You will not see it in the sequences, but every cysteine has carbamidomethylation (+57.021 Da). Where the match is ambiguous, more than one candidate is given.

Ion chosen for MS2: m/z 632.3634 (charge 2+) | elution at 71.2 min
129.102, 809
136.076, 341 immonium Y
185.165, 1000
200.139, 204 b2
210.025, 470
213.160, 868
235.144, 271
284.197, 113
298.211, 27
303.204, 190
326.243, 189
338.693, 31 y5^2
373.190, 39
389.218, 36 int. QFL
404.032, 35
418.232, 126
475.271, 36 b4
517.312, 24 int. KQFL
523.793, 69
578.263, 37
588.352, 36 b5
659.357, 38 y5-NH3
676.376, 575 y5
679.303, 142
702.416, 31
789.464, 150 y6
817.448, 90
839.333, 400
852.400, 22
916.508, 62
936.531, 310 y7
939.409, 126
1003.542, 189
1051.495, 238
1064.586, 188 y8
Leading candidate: AKQFLPYLQR - high, 90%
PTMs: none
Formula: C60H94N16O14
Precursor error: -1.0 ppm
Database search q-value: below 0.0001
Protein match: Staphylococcal nuclease domain-containing protein 1 (tsn-1, Q19328)
Protein's organism: Caenorhabditis elegans
Observed mass: 1262.712 Da

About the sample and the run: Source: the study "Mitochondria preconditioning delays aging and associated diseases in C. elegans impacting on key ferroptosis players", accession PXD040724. The sample originates from Caenorhabditis elegans. The sample: material: whole worms; extract: tryptic digest of worm lysate. Digested with trypsin. MS used: Q Exactive.